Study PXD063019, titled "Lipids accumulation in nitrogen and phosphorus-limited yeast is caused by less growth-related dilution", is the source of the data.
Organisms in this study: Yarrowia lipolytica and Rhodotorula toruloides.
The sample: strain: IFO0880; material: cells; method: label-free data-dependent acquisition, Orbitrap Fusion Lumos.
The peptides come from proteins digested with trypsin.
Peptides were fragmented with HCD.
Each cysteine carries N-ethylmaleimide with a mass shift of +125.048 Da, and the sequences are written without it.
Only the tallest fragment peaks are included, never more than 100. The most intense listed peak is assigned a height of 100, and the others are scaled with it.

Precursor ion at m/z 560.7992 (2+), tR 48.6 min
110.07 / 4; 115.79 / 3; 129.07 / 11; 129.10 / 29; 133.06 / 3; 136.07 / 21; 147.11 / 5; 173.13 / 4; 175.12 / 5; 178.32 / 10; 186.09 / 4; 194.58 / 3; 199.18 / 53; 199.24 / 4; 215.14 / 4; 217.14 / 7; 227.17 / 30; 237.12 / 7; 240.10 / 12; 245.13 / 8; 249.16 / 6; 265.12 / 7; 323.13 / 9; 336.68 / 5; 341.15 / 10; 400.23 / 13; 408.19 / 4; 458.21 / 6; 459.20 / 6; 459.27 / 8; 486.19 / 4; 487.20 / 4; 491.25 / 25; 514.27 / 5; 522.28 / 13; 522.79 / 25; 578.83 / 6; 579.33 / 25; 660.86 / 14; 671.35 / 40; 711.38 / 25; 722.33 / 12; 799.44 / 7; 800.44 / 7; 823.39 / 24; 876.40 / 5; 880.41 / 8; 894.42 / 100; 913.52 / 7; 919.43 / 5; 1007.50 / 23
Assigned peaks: 147.11 is y1; 722.33 is y6; 823.39 is y7; 894.42 is y8; 1007.50 is y9; 227.17 is b2; 129.10 is y1-H2O; 876.40 is y8-H2O; 199.18 is a2
Hits:
  ILATSDMEIK (confident, 99%)
Chemical formula: C48H85N11O17S
Calculated monoisotopic mass: 1119.5846 Da
Precursor mass error: -0.6 ppm
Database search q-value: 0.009
Precursor neutral mass: 1119.584 Da
Residues whose order the peaks leave open: S5-I9